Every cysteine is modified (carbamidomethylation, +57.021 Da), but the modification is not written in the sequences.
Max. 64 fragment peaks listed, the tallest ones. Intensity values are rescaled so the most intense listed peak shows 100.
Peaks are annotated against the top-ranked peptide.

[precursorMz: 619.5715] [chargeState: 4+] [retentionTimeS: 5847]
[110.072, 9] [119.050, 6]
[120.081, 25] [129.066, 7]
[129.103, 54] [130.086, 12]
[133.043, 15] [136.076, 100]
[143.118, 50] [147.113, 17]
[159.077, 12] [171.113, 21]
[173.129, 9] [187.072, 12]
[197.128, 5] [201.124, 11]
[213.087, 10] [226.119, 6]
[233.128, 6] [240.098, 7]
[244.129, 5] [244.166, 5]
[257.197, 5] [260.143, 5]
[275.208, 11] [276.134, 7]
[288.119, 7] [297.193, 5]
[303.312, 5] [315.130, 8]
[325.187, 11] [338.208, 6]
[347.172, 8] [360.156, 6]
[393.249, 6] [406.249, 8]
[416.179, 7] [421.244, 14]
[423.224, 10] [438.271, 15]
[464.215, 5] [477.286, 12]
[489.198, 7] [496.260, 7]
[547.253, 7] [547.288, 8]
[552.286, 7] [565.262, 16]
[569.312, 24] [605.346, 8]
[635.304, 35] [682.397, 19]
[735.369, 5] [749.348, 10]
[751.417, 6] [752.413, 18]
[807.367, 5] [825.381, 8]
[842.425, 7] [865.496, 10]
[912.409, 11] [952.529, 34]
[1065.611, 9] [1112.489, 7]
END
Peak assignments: y1 (147.113), y2 (275.208), y3 (406.249), y4 (477.286), y5 (605.346), y6 (752.413), y7 (865.496), y8 (952.529), y9 (1065.611), b2 (171.113), b7 (735.369), y1-H2O (129.103), y1-NH3 (130.086), y2-H2O (257.197), a2 (143.118), a3 (244.166), TG internal (159.077), VT-CO internal (173.129), GE internal (187.072), VT internal (201.124), DP internal (213.087), KD internal (244.129), MK internal (260.143), FQ internal (276.134), TGE internal (288.119), GEQ internal (315.130), FQA internal (347.172), TGEQ internal (416.179), GYKD internal (464.215), immonium F (120.081), immonium Y (136.076)
Best hit: AVTGYKDPYTGEQISLFQAMKK
How sure: 99%
PTMs: none
Molecular formula: C112H175N27O34S
Theoretical neutral mass: 2474.2515 Da
Bonds covered: 11 of 21
Neutral mass: 2474.257 Da
Residues whose order the peaks leave open: A1-V2, T3-D7, P8-Q13

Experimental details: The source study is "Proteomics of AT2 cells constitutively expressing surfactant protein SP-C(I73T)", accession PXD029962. This one is from Mus musculus. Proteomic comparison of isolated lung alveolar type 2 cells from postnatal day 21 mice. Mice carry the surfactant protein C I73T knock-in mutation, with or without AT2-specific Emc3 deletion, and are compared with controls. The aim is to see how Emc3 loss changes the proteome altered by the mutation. Experimental condition: strain: C57BL/6J; material: isolated lung alveolar type 2 cells; genotype: wild type (WT/CreERT). The enzyme used for digestion was trypsin. Acquired on Q Exactive HF with HCD.